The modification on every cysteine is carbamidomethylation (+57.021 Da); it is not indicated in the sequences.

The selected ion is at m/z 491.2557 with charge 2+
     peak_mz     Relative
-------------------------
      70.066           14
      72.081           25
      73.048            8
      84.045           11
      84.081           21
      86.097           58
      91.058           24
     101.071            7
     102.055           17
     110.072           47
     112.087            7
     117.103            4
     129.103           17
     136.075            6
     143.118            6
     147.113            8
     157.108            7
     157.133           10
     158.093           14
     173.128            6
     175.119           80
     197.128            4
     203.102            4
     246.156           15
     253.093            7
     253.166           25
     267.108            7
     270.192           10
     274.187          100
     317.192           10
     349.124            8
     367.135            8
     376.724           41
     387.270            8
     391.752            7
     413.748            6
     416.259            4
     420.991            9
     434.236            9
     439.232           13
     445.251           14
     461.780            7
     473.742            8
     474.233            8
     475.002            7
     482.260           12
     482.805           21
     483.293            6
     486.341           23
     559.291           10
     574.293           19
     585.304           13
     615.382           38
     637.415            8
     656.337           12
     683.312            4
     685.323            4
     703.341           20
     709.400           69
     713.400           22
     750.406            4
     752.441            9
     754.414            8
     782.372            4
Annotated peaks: y1 +R = 175.119; y3 +VL = 387.270; y4 +V = 486.341; y5 +E = 615.382; y6 +H = 752.441; y6²⁺ = 376.724; y7²⁺ +D = 434.236; b3 +NDH = 367.135; y1-H2O = 157.108; y1-NH3 = 158.093; y2-H2O = 270.192; b3-H2O = 349.124; imm(V) = 72.081; imm(E-H2O) = 84.045; imm(L/I) = 86.097; imm(E) = 102.055; imm(H) = 110.072; imm(R-NH3) = 112.087
Best hit: NDHEVVLR - 0.90
Modifications: none
Chemical formula: C41H68N14O14
Precursor mass error: -7.2 ppm
Matched intensity: 40%
Cleavages seen: 6 of 7
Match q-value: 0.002
Organism: Frankia alni
Residues whose order the peaks leave open: V6-L7

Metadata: The material is from Frankia alni ACN14a. The sample: strain: ACN14a. Enzyme: trypsin. Mass spectrometer used: Q Exactive.